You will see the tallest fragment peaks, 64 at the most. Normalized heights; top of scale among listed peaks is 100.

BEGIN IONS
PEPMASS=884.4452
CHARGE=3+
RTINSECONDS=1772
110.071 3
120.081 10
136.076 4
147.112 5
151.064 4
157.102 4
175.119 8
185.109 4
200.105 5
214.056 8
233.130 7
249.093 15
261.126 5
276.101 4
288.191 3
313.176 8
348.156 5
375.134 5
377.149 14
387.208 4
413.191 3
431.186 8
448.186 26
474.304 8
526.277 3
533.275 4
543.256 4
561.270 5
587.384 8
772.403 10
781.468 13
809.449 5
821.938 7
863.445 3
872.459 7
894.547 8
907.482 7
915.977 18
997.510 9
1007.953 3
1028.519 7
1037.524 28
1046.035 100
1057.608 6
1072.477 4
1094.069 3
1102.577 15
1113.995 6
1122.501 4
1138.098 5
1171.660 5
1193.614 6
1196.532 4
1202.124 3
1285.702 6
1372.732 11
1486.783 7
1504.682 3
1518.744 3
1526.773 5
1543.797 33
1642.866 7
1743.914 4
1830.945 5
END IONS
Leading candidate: TM[+15.9949]QALPYSTVGNSNNYLH[+57.0215]LSVLR
Estimated confidence: fairly high
Calculated monoisotopic mass: 2650.3173 Da; Mass error: -1.3 ppm; Bonds covered: 19 of 22; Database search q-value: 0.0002; Taxon: Homo sapiens; Neutral mass: 2650.314 Da; Order taken from the database: T1-M2, S20-L22
Interpreted peaks: 175.119 = y1, 474.304 = y4, 587.384 = y5, 781.468 = y6, 894.547 = y7, 1057.608 = y8, 1171.660 = y9, 1285.702 = y10, 1372.732 = y11, 1486.783 = y12, 1543.797 = y13, 772.403 = y13^2+, 1642.866 = y14, 821.938 = y14^2+, 1743.914 = y15, 872.459 = y15^2+, 1830.945 = y16, 915.977 = y16^2+, 997.510 = y17^2+, 1046.035 = y18^2+, 1102.577 = y19^2+, 1138.098 = y20^2+, 1202.124 = y21^2+, 249.093 = b2, 377.149 = b3, 448.186 = b4, 561.270 = b5, 1526.773 = y13-NH3, 1037.524 = y18-NH3^2+, 1094.069 = y19-NH3^2+, 1193.614 = y21-NH3^2+, 543.256 = b5-H2O, 533.275 = a5, 233.130 = PY-CO internal, 261.126 = PY internal, 276.101 = M[+15.9949]Q internal, 348.156 = PYS internal, 110.071 = Imm-H, 136.076 = Imm-Y

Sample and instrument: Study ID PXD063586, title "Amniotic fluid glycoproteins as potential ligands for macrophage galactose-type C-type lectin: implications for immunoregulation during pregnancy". Taxonomy: Homo sapiens. Recorded for this sample: material: amniotic fluid. The peptides result from digestion with trypsin. Measurements were performed with Orbitrap Exploris 480 as the instrument.